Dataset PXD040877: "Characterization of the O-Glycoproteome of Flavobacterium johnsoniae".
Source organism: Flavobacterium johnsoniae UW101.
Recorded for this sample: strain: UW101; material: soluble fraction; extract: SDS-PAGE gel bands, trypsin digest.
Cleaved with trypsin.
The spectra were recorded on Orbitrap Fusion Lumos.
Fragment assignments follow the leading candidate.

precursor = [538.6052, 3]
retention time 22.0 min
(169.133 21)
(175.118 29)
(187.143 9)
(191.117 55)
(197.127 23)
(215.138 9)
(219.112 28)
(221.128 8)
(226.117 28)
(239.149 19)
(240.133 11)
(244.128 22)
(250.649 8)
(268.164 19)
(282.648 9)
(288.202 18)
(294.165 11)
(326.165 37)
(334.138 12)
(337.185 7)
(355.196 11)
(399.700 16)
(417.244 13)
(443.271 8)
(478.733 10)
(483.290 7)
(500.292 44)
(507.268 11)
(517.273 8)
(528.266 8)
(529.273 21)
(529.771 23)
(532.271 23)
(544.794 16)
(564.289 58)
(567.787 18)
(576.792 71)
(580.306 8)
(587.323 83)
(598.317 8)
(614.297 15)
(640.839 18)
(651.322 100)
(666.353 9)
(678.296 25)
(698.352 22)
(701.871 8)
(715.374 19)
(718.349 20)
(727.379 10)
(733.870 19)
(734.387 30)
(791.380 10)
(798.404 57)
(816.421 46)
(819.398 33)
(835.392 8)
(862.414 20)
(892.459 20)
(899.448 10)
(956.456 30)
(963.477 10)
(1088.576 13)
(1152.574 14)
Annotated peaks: 175.118 (y1), 507.268 (y4), 564.289 (y5), 282.648 (y5^2+), 651.322 (y6), 326.165 (y6^2+), 399.700 (y7^2+), 956.456 (y9), 478.733 (y9^2+), 528.266 (y10^2+), 1152.574 (y11), 576.792 (y11^2+), 640.839 (y12^2+), 698.352 (y13^2+), 733.870 (y14^2+), 219.112 (b2), 334.138 (b3), 715.374 (b7), 816.421 (b8), 443.271 (y4-CH4SO), 500.292 (y5-CH4SO), 250.649 (y5-CH4SO^2+), 587.323 (y6-CH4SO), 294.165 (y6-CH4SO^2+), 734.387 (y7-CH4SO), 892.459 (y9-CH4SO), 1088.576 (y11-CH4SO), 544.794 (y11-CH4SO^2+), 567.787 (y11-H2O^2+), 666.353 (y13-CH4SO^2+), 701.871 (y14-CH4SO^2+), 191.117 (a2), 517.273 (parent-CH4SO^3+), 169.133 (internal-PV-CO), 197.127 (internal-PV), 244.128 (internal-DK), 355.196 (internal-PVGT)
Call: FADKPVGTFSGGM[Oxidation]KR 99%
Formula: C71H112N20O21S
Calculated mass: 1612.8032 Da
Share of listed intensity explained: 68%
Cleavages seen: 12 of 14
Protein's organism: Flavobacterium johnsoniae
Precursor neutral mass: 1612.794 Da